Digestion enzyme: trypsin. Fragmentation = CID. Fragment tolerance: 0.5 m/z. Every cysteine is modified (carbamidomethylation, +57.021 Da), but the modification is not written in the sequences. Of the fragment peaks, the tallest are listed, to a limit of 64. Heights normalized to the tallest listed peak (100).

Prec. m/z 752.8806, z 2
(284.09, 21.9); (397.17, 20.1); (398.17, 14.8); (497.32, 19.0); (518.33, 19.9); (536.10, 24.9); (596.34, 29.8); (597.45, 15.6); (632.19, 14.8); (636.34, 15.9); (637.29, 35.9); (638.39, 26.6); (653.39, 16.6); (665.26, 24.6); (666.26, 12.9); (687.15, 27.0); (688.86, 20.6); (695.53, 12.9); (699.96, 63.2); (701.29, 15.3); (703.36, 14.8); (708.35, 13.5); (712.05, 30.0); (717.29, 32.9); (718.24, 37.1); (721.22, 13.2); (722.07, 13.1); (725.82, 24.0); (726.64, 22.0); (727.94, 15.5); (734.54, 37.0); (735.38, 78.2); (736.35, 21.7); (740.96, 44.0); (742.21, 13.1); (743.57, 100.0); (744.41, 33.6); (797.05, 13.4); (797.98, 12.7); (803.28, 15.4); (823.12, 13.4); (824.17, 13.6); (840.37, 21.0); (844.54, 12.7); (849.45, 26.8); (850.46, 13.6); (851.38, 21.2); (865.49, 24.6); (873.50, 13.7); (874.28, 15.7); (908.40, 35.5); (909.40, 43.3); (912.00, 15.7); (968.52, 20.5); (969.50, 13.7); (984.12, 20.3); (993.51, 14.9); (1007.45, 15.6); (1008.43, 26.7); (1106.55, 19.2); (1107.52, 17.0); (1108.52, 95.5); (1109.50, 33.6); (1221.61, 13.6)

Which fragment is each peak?
y4 518.33; y5 +F 665.26; y7 +LS 865.49; y8 +Q 993.51; y8^2 497.32; y9 +D 1108.52; y10 +I 1221.61; y12^2 +PA 695.53; b3 +DPA 284.09; b4 +I 397.17; b8 840.37; b7-H2O or y6-NH3 735.38; p-H2O^2 743.57; y5 iso1 666.26; y9 iso1 1109.50

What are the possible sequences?
DPAIDQLSFTELR
Estimated confidence: 85%